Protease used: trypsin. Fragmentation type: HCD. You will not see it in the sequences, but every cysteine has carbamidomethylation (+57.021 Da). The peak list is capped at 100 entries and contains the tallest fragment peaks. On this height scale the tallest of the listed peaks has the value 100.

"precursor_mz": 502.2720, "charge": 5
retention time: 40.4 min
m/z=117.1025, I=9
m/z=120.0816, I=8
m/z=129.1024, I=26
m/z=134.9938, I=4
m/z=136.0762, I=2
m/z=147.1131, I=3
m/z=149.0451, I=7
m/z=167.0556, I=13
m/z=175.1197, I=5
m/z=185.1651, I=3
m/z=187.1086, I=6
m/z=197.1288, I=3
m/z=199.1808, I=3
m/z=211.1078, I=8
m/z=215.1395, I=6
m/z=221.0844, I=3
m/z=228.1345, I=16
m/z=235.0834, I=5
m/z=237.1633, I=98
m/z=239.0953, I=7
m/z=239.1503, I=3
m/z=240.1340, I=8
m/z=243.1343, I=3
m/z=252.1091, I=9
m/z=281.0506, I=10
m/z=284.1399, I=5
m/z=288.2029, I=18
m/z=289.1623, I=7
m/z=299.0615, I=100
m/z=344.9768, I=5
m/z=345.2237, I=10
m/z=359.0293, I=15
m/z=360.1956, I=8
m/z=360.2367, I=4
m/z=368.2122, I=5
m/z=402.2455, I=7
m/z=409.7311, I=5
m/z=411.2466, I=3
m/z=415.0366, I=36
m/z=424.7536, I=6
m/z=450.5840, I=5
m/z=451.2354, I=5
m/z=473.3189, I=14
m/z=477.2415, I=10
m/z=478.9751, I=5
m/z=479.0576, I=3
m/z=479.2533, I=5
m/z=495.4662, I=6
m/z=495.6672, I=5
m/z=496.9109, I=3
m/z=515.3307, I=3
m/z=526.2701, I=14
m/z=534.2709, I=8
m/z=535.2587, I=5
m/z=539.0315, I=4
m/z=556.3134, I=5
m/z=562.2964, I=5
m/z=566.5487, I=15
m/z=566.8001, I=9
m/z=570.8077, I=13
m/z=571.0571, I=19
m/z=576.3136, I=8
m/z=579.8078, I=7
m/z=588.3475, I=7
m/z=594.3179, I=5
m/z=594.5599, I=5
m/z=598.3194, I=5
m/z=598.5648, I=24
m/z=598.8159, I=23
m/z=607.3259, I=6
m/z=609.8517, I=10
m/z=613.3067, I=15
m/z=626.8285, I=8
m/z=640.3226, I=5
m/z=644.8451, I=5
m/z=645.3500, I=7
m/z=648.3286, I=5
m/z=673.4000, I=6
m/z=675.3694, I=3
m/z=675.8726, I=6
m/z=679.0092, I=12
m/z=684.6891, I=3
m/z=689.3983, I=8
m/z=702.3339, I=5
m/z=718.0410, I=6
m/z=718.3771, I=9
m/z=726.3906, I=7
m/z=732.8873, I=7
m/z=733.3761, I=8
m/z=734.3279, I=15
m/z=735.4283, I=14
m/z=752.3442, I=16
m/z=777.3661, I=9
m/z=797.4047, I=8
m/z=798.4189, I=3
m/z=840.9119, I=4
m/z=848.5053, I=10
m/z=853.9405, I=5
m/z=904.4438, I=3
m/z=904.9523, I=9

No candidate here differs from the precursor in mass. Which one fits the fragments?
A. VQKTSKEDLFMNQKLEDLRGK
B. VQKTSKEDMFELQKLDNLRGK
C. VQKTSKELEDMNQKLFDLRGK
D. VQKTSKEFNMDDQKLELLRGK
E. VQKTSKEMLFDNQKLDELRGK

Answer: C, VQKTSKELEDMNQKLFDLRGK.

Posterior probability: 0.99
Fragment ions: y4++ at 237.1633 | y1-H2O at 129.1024 | b2 at 228.1345 | y4 at 473.3189 | b10-H2O++ at 570.8077 | b17+++ at 679.0092 | y7 at 848.5053 | y10++ at 609.8517 | y18+++ isotope at 718.3771 | y13++ at 797.4047 | b2-NH3 at 211.1078 | imm F at 120.0816 | y5 at 588.3475 | b10++ at 579.8078 | y12++ at 732.8873 | y18+++ at 718.0410 | y7++ at 424.7536 | y2-NH3 at 187.1086 | y6++ at 368.2122 | y11+++ at 450.5840 | y14++ at 853.9405 | y3 at 360.2367 | y1 at 147.1131 | y11++ at 675.3694